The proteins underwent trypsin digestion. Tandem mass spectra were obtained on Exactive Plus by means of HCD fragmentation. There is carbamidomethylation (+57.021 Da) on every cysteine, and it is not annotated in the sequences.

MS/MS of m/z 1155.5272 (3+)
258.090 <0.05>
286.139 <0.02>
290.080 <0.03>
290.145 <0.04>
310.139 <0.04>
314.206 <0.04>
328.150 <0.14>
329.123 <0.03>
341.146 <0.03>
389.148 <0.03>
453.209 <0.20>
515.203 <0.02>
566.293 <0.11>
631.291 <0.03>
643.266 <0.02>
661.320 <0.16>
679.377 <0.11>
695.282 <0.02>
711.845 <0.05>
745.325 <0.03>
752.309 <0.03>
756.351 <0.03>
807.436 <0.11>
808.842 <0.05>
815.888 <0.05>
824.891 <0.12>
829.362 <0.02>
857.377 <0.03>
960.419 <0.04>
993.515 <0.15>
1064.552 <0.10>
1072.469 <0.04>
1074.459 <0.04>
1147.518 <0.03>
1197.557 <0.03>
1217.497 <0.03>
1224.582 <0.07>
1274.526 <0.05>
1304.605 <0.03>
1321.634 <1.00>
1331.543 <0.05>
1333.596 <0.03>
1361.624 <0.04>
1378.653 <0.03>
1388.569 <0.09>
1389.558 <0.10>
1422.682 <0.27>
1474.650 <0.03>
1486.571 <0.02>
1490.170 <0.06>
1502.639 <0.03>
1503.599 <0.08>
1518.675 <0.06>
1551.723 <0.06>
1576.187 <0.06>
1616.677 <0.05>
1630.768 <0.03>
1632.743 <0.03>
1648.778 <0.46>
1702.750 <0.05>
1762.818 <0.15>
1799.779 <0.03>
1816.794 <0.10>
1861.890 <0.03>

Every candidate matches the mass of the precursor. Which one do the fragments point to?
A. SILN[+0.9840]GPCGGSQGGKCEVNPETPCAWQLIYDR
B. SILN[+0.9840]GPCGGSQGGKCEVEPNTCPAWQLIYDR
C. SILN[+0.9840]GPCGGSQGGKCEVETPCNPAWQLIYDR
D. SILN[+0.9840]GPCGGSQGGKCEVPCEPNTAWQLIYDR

A, SILN[+0.9840]GPCGGSQGGKCEVNPETPCAWQLIYDR. Count of matched b and y ions: 28 for A, 24 for B, 20 for C and 21 for D.

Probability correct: 0.99
Peaks accounted for: 1321.634 -> y10, 1648.778 -> y13, 1422.682 -> y11, 453.209 -> y3, 661.320 -> y10(2+), 1762.818 -> y14, 993.515 -> y7, 328.150 -> internal PET, 824.891 -> y13(2+), 807.436 -> y6, 566.293 -> y4, 679.377 -> y5, 1064.552 -> y8, 1816.794 -> b18, 1224.582 -> y9, 1551.723 -> y12, 1576.187 -> y28(2+), 1518.675 -> y27(2+), 1490.170 -> y26(2+), 258.090 -> internal PC, 1702.750 -> b17, 711.845 -> y11(2+), 815.888 -> y13-H2O(2+), 290.145 -> y2, 1072.469 -> b11, 1361.624 -> y24(2+), 310.139 -> internal PET-H2O, 314.206 -> b3, 1304.605 -> y22(2+), 1630.768 -> y13-H2O, 389.148 -> internal CEV, 1861.890 -> y15, 1474.650 -> b15, 756.351 -> internal PCAWQL, 341.146 -> internal NPE, 1799.779 -> b18-NH3, 290.080 -> internal CE, 857.377 -> b9, 286.139 -> internal LN[+0.9840]G, 515.203 -> internal PCAW, 643.266 -> internal PCAWQ